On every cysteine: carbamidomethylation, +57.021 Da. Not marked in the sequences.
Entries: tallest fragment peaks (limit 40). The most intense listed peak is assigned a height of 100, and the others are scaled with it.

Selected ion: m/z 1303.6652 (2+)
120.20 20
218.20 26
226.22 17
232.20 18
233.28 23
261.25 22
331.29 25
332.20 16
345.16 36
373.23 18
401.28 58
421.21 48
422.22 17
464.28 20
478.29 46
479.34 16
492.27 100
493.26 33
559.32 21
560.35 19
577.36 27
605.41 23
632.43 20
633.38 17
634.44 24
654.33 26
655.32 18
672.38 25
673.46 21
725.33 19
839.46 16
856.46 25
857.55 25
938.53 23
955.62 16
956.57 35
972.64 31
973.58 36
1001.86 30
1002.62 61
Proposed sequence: FLCAIPAAHNYAMSSPGALGVFLAK
Match confidence: probable, 90%
Mods: only the fixed ones | Molecular formula: C120H184N30O31S2 | Monoisotopic mass: 2605.3185 Da | Share of listed intensity explained: 51% | Measured neutral mass: 2605.316 Da
Ion assignments: b4 (492.27), b3 (421.21), y4 (478.29), b4 isotope (493.26), y10 (972.64), y20^2+ (1001.86), y5 or a5 (577.36), y2 (218.20), y9-18 (857.55), y3 (331.29), y6 (634.44), b5 (605.41), a2 (233.28), b2 (261.25), y5-18 (559.32), a4 (464.28), b3 isotope (422.22), y4 isotope (479.34), y10-17 (955.62)

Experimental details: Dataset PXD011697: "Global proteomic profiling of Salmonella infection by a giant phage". Biological source: Salmonella phage SPN3US. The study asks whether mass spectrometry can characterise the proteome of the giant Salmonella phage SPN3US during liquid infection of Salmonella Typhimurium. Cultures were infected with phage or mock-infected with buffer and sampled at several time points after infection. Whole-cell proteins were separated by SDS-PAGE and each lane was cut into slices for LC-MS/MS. Experimental condition: material: cells; medium: M9CA medium with glucose. The protease here was trypsin. The mass spectrometer was Orbitrap Fusion Lumos. Low-resolution MS/MS; allow 0.5 m/z on fragment masses.